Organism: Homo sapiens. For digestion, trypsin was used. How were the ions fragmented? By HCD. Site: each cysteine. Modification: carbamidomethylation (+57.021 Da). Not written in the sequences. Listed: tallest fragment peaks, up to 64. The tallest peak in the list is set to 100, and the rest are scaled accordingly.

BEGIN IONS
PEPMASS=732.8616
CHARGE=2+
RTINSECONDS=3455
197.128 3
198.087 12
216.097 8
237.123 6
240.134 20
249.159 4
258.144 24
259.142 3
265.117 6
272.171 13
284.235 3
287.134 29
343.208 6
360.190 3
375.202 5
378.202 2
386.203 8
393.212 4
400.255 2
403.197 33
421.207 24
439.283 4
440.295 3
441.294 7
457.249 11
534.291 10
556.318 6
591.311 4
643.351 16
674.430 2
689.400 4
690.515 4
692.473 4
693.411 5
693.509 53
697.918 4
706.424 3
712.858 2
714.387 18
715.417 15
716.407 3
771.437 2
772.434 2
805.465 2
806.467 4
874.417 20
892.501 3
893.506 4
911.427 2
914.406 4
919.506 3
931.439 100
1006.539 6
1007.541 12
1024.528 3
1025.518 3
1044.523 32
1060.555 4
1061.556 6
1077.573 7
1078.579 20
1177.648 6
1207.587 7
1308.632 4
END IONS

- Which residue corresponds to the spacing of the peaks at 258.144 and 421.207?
  The residue matching the gap of 163.063 is tyrosine (Y), residue mass 163.063.

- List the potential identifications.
  (carb)-LTYLGCASVNAPR
Certainty: probable, 90%
Other candidates: nothing close

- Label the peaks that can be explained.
    272.17 y2
  343.21 y3
  457.25 y4
  556.32 y5
  643.35 y6
  714.39 y7
  874.42 y8
  931.44 y9
  1044.52 y10
  1207.59 y11
  1308.63 y12
  258.14 b2
  421.21 b3
  534.29 b4
  591.31 b5
  914.41 y9-17
  240.13 b2-18
  403.20 b3-18
  393.21 a3
  237.12 internal TY-28
  265.12 internal TY
  360.19 internal TYL-18
  378.20 internal TYL